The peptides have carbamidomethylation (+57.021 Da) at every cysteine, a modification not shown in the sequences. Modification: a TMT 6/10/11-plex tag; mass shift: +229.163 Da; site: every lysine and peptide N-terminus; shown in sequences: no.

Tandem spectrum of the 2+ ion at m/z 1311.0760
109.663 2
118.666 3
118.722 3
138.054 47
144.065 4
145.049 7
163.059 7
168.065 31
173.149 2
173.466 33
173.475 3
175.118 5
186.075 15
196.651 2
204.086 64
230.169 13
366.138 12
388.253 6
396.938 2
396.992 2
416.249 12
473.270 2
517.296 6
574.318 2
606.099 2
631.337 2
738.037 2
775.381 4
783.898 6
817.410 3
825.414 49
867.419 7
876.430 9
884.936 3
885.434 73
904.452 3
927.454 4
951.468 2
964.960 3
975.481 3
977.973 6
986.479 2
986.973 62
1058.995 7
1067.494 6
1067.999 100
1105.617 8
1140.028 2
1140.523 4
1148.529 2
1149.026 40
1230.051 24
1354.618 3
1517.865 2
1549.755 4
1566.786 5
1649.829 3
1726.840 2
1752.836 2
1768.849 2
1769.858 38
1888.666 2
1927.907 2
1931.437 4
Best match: WTGGWSATN(HexNAc2Hex4)TTR, 90%
Mods: an N-glycan of composition HexNAc2Hex4 on N9 | Chemical formula: C106[13C]4H170N21[15N]O51 | Calculated mass: 2620.1490 Da | Mass error: -4.4 ppm | Protein: Serine-type peptidase-like protein (CTHT_0045610, G0S9E9) | Organism: Chaetomium thermophilum
Fragment annotation: HexNAc fragment oxonium (138.054); HexNAc fragment oxonium (144.065); HexNAc-2H2O oxonium (168.065); y1 (175.118); HexNAc-H2O oxonium (186.075); HexNAc oxonium (204.086); tag ion (230.169); HexHexNAc oxonium (366.138); a1 (388.253); b1 (416.249); b2 (517.296); b3 (574.318); b4 (631.337); Y0 2+ (783.898); b5 (817.410); Y1 2+ (885.434); b6 (904.452); b7 (975.481); Y2 2+ (986.973); Y3 2+ (1067.999); Y4 2+ (1149.026); Y5 2+ (1230.051); Y0 (1566.786); Y1 (1769.858)

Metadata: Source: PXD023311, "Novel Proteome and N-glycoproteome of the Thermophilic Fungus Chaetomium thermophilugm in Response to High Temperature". The sample was obtained from Thermochaetoides thermophila. Protein cleavage by trypsin. The spectra come from Q Exactive Plus, and fragmentation was by HCD.